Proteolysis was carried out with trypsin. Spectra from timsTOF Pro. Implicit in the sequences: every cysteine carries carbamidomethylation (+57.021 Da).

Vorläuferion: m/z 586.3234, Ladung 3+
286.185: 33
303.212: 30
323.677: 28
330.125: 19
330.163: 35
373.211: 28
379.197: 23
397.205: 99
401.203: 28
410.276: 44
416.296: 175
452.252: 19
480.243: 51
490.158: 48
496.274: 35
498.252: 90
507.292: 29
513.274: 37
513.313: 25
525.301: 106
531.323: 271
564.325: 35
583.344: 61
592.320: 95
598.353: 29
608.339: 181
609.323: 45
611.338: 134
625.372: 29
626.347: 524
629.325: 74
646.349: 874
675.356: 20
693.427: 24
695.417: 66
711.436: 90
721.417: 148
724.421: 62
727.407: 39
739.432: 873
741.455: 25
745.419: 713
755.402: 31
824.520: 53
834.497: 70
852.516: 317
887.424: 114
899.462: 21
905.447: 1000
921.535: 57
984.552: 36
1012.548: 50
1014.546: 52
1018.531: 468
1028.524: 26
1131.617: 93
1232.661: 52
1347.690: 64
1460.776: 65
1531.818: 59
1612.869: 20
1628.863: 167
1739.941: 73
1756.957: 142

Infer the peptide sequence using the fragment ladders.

In neutral form, the 3+ precursor at m/z 586.3234 has a mass of 1755.948 Da.

With water plus a proton (19.018) as the starting point, the y ladder from the C-terminus reads:
y2 303.212: +284.194 = tentatively K + R, order unknown
y3 416.296: +113.084 = L/I
y4 531.323: +115.027 = D
y5 646.349: +115.026 = D
y6 745.419: +99.070 = V
y7 905.447: +160.028 = C(+57.02)
y8 1018.531: +113.084 = L/I
y9 1131.617: +113.086 = L/I
y10 1232.661: +101.044 = T
y11 1347.690: +115.029 = D
y12 1460.776: +113.086 = L/I
y13 1531.818: +71.042 = A
y14 1628.863: +97.045 = P
Last y ion to MH+: 128.09 = K

b series (read from the N-terminus; start 1.007, a proton):
b? 410.276: +409.269 = an open gap
b? 525.301: +115.025 = D
b? 626.347: +101.046 = T
b? 739.432: +113.085 = L/I
b? 852.516: +113.084 = L/I
b? 1012.548: +160.032 = C(+57.02)

So far the sequence reads KPALDTLLCVDDL[gap 284.194], with masses in place of the unread parts. Read L as L or I.

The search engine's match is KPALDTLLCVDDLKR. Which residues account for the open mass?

The gap of 284.194 is KR, calculated 284.196.
Whole peptide: calculated 1755.955 Da, measured 1755.948.

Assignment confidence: 0.99
Peak identities: y2-NH3 286.185, y2 303.212, y5 2+ 323.677, LDT internal 330.163, y6 2+ 373.211, PALD internal 397.205, ALDT internal 401.203, b4 410.276, y3 416.296, CVDD internal 490.158, PALDT internal 498.252, b5-H2O 507.292, y4-H2O 513.313, b5 525.301, y4 531.323, a6 598.353, b6-H2O 608.339, b6-NH3 609.323, PALDTL internal 611.338, b6 626.347, y5-NH3 629.325, y5 646.349, a7 711.436, b7-H2O 721.417, y6-H2O 727.407, b7 739.432, y6 745.419, a8 824.520, b8 852.516, y7 905.447, a9 984.552, b9 1012.548, y8 1018.531, y9 1131.617, y10 1232.661, y11 1347.690, y12 1460.776, y13 1531.818, y14 1628.863, precursor 1756.957